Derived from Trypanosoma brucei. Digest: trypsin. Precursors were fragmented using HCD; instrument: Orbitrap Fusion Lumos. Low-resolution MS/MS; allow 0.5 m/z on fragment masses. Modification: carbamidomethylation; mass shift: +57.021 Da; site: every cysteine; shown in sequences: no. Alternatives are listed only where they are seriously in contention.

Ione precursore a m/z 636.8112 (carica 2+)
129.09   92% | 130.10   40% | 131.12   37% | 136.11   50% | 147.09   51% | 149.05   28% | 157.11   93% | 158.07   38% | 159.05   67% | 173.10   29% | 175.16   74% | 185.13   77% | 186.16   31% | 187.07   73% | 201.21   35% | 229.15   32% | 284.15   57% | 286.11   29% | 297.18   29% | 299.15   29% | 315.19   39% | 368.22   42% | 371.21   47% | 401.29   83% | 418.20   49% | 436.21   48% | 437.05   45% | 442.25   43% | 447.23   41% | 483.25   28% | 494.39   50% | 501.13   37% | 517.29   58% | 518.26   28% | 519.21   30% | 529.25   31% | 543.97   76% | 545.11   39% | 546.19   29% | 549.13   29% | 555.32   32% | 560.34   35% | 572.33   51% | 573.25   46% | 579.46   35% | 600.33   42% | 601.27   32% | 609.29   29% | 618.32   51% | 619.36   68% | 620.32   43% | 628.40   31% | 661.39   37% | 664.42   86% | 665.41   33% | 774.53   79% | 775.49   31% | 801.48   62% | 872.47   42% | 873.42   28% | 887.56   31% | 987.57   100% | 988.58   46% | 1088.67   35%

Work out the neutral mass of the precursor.
The neutral mass is 1271.608 Da, from (m/z − 1.00728) × 2.

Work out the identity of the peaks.
y1 175.16 | y3 418.20 | y4 517.29 | y5 664.42 | y6 801.48 | y7 872.47 | y8 987.57 | y8 2+ 494.39 | y9 2+ 543.97 | y10 2+ 579.46 | b2 187.07 | b3 286.11 | b6 609.29 | y1-H2O 157.11 | b4 or y6 2+ 401.29 | y5 isotope 665.41 | y7 isotope 873.42 | y8 isotope 988.58

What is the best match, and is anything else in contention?
DAVDAHFVGWR
Probability correct: 0.99
Alternatives: n/a